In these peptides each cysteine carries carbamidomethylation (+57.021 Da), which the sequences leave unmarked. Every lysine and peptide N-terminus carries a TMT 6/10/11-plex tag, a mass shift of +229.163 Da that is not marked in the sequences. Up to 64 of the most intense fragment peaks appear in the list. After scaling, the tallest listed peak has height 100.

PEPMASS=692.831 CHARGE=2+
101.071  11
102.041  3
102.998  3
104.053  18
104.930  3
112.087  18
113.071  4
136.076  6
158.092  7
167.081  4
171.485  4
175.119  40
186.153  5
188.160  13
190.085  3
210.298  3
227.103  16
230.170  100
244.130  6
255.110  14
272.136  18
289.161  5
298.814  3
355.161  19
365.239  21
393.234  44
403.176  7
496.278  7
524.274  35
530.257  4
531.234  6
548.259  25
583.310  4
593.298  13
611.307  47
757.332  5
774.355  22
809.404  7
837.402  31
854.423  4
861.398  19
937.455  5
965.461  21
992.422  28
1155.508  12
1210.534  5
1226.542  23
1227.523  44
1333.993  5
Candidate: YMSPEQMNR - confident
Modified residues: only the fixed ones; Calculated monoisotopic mass: 1383.6478 Da; Intensity explained: 79%; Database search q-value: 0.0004; Organism: Homo sapiens; Residues the ladder does not order: P4-E5
Assignments:
immonium Q	101.07
immonium M	104.05
immonium R-NH3	112.09
immonium Y	136.08
y1-NH3	158.09
y1	175.12
internal-PE	227.10
tag ion	230.17
y2-NH3	272.14
y2	289.16
internal-PEQ	355.16
a1	365.24
b1	393.23
y3-NH3	403.18
a2	496.28
b2	524.27
y4-NH3	531.23
y4	548.26
a3	583.31
b3-H2O	593.30
b3	611.31
y6-NH3	757.33
y6	774.36
a5	809.40
b5	837.40
y7	861.40
b6	965.46
y8	992.42
b8	1210.53

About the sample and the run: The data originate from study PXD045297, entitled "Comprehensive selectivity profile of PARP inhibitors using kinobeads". The sample was sourced from Homo sapiens. The proteins were cleaved with trypsin.